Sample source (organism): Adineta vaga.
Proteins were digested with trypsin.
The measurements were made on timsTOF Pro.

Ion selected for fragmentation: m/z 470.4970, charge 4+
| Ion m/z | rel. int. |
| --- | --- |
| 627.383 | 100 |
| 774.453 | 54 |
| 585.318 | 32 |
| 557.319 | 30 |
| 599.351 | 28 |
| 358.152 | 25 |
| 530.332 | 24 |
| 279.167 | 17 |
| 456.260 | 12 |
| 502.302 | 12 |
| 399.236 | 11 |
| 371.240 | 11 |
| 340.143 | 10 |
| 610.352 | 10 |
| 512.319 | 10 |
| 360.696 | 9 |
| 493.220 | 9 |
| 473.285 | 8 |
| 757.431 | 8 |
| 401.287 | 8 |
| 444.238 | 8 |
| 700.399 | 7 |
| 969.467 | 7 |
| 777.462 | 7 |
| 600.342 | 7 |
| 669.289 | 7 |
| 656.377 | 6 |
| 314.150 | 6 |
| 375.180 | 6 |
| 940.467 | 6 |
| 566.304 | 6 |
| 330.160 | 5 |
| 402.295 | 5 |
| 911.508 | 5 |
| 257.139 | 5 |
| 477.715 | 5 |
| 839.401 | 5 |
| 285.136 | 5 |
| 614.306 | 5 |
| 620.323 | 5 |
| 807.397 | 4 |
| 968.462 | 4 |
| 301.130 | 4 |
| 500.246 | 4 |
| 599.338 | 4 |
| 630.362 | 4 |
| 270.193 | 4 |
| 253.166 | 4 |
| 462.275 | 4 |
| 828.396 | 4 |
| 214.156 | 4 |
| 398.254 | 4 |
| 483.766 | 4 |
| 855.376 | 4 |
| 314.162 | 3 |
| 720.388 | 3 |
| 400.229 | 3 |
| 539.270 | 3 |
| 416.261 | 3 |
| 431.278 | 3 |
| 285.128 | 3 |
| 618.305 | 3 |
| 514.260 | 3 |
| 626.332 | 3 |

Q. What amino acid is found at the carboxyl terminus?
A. Arginine (R)

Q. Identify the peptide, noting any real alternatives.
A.
#1 IREWYGYHFPELIR (99%)

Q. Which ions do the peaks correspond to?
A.
401.287	y3 +LIR
530.332	y4 +E
627.383	y5 +P
774.453	y6 +F
911.508	y7 +H
456.260	y7 2+
566.304	y9 2+ +GY
270.193	b2 +IR
399.236	b3 +E
585.318	b4 +W
968.462	b7 +YGY
512.319	y4-H2O
610.352	y5-NH3
757.431	y6-NH3
253.166	b2-NH3
371.240	a3
557.319	a4
940.467	a7
257.139	HF-CO internal
285.136	HF internal
301.130	YH internal
358.152	GYH internal

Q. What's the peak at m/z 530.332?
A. What appears at m/z 530.332 is y4, namely the last 4 residues (ELIR), charge 1+.